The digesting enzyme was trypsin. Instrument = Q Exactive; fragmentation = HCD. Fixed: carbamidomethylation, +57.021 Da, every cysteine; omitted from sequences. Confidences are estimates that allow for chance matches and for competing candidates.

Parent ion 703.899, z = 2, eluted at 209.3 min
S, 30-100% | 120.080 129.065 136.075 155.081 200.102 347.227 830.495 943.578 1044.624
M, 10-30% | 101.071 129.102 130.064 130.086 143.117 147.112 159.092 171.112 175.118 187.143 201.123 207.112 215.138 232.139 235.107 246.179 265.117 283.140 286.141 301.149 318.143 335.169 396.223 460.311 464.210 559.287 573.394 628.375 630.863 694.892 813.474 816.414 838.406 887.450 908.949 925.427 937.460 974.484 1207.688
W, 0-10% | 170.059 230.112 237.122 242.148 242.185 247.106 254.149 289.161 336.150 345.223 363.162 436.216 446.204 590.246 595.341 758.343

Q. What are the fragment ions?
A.
y(1) 147.11
y(2) 246.18
y(3) 347.23
y(4) 460.31
y(5) 573.39
y(7) 830.50
y(8) 943.58
y(9) 1044.62
y(10) 1207.69
b(2) 129.07
b(3) 200.10
b(4) 363.16
b(5) 464.21
y(1)-H2O 129.10
y(1)-NH3 130.09
y(7)-NH3 813.47
y(10)-H2O 2+ 595.34
y(11)-H2O 2+ 630.86
b(5)-H2O 446.20
b(6)-H2O 559.29
a(2) 101.07
a(4) 335.17
a(5) 436.22
parent-H2O 2+ 694.89
internal-TL-CO 187.14
internal-TV 201.12
internal-AY-CO 207.11
internal-TL 215.14
internal-AY 235.11
internal-YT-CO 237.12
internal-LQ 242.15
internal-YT-H2O 247.11
internal-YT 265.12
imm. Y 136.08

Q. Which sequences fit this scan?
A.
1. GAAYTLQELLTVK, probability 0.99

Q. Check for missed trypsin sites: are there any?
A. Zero missed sites.

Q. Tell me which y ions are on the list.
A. y1, y2, y3, y4, y5, y7, y8, y9 and y10.